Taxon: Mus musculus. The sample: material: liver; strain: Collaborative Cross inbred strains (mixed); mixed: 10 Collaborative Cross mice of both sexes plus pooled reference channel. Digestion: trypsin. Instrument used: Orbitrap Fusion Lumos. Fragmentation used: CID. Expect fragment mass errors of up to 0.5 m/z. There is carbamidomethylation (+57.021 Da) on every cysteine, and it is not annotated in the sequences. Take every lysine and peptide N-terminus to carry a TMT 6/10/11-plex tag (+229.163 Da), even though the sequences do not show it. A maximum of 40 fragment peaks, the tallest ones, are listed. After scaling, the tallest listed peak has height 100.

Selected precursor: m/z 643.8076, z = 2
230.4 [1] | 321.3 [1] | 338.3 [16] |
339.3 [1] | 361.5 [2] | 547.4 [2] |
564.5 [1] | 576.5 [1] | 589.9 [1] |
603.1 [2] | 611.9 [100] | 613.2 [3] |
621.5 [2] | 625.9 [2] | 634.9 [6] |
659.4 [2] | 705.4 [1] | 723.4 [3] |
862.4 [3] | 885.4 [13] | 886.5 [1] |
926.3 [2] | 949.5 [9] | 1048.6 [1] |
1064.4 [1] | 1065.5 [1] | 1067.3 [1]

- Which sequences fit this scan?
  MGGTM[Oxidation]PEYR, probability 98%

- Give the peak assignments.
  338.3  y2+
361.5  b1+
576.5  b4+
723.4  b5+
949.5  b7+
634.9  parent-H2O++